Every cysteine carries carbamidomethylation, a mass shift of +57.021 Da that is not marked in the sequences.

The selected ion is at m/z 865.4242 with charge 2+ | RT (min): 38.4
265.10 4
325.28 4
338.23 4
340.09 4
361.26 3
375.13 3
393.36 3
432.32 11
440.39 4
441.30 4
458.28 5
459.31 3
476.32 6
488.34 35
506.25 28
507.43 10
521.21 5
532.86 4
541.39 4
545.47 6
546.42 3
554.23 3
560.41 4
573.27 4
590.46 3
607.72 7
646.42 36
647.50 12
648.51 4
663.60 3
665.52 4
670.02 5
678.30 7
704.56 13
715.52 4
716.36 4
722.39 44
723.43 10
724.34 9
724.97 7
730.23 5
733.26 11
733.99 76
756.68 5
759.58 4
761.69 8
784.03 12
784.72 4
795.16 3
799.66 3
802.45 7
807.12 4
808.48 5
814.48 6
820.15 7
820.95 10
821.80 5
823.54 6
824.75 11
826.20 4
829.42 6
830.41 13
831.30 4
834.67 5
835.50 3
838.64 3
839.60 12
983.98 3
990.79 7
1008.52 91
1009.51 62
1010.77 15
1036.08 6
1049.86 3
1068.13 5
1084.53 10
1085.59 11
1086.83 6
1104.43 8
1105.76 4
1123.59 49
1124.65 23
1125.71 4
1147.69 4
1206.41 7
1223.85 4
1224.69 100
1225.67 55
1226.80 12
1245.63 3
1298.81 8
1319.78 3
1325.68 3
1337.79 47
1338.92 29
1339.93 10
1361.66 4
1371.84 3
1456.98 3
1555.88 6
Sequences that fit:
#1 YTKLTDCSDTIASVR | near certain, 99%
Calculated monoisotopic mass: 1728.8352 Da; Intensity explained: 61%; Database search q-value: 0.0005; Protein: Olfactomedin-like protein 3 (OLFML3, Q25C36); Protein positions: 127-141; Species: Gallus gallus; Neutral mass: 1728.834 Da; Residues whose order the peaks leave open: C7-D9, S13-V14
Peak assignments: 361.26 = y3 +SVR; 432.32 = y4 +A; 545.47 = y5 +I; 646.42 = y6 +T; 1008.52 = y9 +CSD; 1123.59 = y10 +D; 1224.69 = y11 +T; 1337.79 = y12 +L; 784.03 = y14^2+ +TK; 265.10 = b2 +YT; 393.36 = b3 +K; 506.25 = b4 +L; 722.39 = b6 +TD; 1084.53 = b9 +CSD; 1555.88 = b14; 830.41 = y8-H2O; 1319.78 = y12-H2O; 488.34 = b4-H2O; 590.46 = b5-NH3; 704.56 = b6-H2O; 507.43 = b4 isotope; 647.50 = y6 isotope; 723.43 = b6 isotope; 831.30 = y8-H2O isotope; 1009.51 = y9 isotope; 1124.65 = y10 isotope; 1225.67 = y11 isotope; 1338.92 = y12 isotope

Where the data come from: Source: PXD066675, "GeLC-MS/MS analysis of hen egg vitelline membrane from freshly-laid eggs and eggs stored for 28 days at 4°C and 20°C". In terms of species, the sample is from Gallus gallus. Sample conditions: strain: Lohmann Tradition laying hens; material: egg vitelline membrane; time: 28 days storage; treatment: storage at 4 °C. Protease: trypsin. Data were collected on LTQ Orbitrap Velos. Fragment masses are of low resolution, good to about 0.5 m/z.